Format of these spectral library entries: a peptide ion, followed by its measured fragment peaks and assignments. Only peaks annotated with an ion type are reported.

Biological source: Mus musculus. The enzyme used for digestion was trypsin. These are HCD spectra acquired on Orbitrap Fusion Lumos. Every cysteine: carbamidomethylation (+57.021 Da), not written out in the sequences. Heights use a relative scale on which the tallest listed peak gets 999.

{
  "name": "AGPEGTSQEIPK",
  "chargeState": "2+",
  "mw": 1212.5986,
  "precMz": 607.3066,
  "moz": [129.102, 147.113, 226.155, 244.165, 284.124, 355.161, 534.272, 543.277, 571.787, 701.382, 802.432, 859.452, 988.496],
  "relInt": [377, 323, 137, 999, 177, 120, 267, 978, 147, 184, 162, 806, 295],
  "ann": ["y1-18", "y1", "y2-18", "y2", "int GPE", "b4", "y10-18(2+)", "y10(2+)", "y11(2+)", "y6", "y7", "y8", "y9"]
}
Match confidence: 99%

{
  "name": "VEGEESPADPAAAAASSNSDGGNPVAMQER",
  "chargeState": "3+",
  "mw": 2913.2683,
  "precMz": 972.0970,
  "moz": [169.097, 169.134, 175.119, 187.071, 197.128, 201.124, 229.118, 240.134, 268.166, 284.124, 286.140, 298.103, 304.162, 311.171, 316.114, 355.161, 371.156, 382.209, 415.182, 415.713, 432.220, 445.158, 452.213, 453.247, 523.251, 544.225, 563.261, 613.248, 631.257, 634.297, 733.366, 799.351, 830.418, 896.361, 914.373, 944.465, 1001.481, 1058.505, 1082.463, 1153.499, 1173.531, 1224.536, 1260.562, 1295.573, 1357.584, 1366.603, 1374.606, 1444.614, 1461.638, 1531.651, 1548.671, 1619.709, 1690.752],
  "relInt": [45, 72, 113, 56, 44, 69, 126, 90, 43, 148, 59, 56, 121, 104, 104, 45, 61, 77, 65, 117, 297, 45, 48, 58, 65, 76, 356, 53, 109, 638, 61, 73, 999, 81, 292, 112, 155, 389, 126, 172, 263, 130, 225, 68, 51, 48, 163, 43, 160, 80, 204, 94, 45],
  "ann": ["int PA", "int PV-28", "y1", "int EG", "int PV", "a2", "b2", "int PAA", "int PVA", "int PAD", "b3", "int EGE-18", "y2", "int NPV", "int EGE", "int ADPA", "int SPAD", "int NPVA", "b4", "y7(2+)", "y3", "int EGEE", "int PADPA", "int PAAAAA", "int PADPAA", "b5", "y4", "b6-18", "b6", "y5", "y6", "b8", "y7", "b9-18", "b9", "y8", "y9", "y10", "b11", "b12", "y11", "b13", "y12", "b14", "y13-17", "b15", "y13", "y14-17", "y14", "y15-17", "y15", "y16", "y17"]
}
Match confidence: 99%

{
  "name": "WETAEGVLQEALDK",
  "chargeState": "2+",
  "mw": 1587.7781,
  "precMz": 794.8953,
  "moz": [129.102, 130.086, 147.113, 159.092, 258.108, 262.139, 288.134, 316.129, 357.177, 375.225, 417.178, 446.261, 575.307, 703.362, 816.447, 915.513, 972.535, 1101.580, 1172.621, 1273.661, 1402.713],
  "relInt": [825, 222, 379, 700, 124, 332, 335, 513, 112, 146, 222, 210, 210, 237, 511, 113, 738, 415, 385, 999, 181],
  "ann": ["y1-18", "y1-17", "y1", "immonium W", "int AEG", "y2", "a2", "b2", "int AEGV", "y3", "b3", "y4", "y5", "y6", "y7", "y8", "y9", "y10", "y11", "y12", "y13"]
}
Match confidence: 99%